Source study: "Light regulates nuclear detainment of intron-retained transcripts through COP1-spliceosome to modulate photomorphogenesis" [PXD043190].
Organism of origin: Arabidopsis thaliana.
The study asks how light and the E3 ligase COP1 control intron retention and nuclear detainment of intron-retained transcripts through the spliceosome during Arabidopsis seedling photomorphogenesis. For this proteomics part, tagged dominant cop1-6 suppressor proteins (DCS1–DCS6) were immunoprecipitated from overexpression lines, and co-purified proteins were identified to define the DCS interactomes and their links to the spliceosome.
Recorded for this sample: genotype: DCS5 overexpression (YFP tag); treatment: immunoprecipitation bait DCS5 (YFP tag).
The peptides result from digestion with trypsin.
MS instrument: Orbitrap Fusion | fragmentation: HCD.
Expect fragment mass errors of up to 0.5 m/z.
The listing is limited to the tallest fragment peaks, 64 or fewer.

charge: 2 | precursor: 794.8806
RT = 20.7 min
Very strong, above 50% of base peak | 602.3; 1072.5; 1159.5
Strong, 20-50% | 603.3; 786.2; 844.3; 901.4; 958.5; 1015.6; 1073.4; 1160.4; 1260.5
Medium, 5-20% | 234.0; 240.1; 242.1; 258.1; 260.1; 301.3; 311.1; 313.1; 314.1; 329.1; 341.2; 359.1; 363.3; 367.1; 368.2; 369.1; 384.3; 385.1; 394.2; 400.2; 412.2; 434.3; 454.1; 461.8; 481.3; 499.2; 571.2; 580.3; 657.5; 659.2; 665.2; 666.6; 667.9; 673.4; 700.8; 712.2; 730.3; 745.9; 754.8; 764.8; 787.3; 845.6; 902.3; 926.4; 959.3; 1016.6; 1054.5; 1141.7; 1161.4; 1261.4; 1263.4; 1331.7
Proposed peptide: VASATSGGGGGGGAPAAESK 0.99
Elemental formula: C63H105N21O27
Theoretical neutral mass: 1587.7489 Da
Error: -1.4 ppm
Cleavages seen: 15 of 19
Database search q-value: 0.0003
Cleavage: one end was not made by the enzyme
Order taken from the database: V1-S3, P15-A16, S19-K20
Identified fragments: 602.3 is y6+; 1072.5 is y14+; 1159.5 is y15+; 1160.4 is y15+ isotope; 1015.6 is y13+; 1260.5 is y16+; 958.5 is y12+; 1073.4 is y14+ isotope; 603.3 is y6+ isotope; 901.4 is y11+; 844.3 is y10+; 234.0 is y2+; 1261.4 is y16+ isotope; 434.3 is y4+; 240.1 is b3-H2O+; 311.1 is b4-H2O+; 787.3 is y9+; 902.3 is y11+ isotope; 730.3 is y8+; 673.4 is y7+; 258.1 is b3+; 1016.6 is y13+ isotope; 329.1 is b4+; 959.3 is y12+ isotope; 499.2 is b6-H2O+; 412.2 is b5-H2O+; 700.8 is y18-H2O++; 363.3 is y3+; 571.2 is y15-H2O++; 1054.5 is y14-H2O+; 301.3 is a4+; 712.2 is y8-H2O+; 1331.7 is y17+; 580.3 is y15++